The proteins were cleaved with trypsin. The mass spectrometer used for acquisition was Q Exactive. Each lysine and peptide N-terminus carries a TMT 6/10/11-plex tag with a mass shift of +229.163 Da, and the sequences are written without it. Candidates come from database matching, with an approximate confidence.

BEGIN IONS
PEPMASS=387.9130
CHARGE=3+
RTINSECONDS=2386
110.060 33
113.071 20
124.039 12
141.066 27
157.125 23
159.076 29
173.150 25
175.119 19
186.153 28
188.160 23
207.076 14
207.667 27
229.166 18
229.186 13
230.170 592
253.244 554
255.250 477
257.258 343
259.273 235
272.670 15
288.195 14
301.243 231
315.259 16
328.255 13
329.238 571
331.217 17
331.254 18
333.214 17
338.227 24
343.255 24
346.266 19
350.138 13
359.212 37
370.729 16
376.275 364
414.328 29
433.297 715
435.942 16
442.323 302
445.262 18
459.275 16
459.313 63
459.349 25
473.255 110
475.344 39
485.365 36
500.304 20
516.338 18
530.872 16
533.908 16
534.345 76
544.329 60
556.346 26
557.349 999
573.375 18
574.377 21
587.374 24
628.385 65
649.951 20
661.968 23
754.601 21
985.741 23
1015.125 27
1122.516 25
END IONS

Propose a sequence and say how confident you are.
1. VIDATGK, 98%

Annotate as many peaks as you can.
141.07 (internal TG-H2O), 159.08 (internal TG), 230.17 (tag ion), 301.24 (a1), 329.24 (b1), 376.28 (y1), 414.33 (a2), 433.30 (y2), 442.32 (b2), 516.34 (y3-H2O), 534.35 (y3), 557.35 (b3), 587.37 (y4-H2O), 628.39 (b4)

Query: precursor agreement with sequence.
Since the calculated m/z is 387.9130, the error works out to +0.1 ppm.

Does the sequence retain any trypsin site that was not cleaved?
No site was missed.

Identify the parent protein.
dihydropyrimidinase (KIW84_035622, A0A9D4Y2M9, Pisum sativum), residues 411 to 417; number of other genes with the same peptide: 13.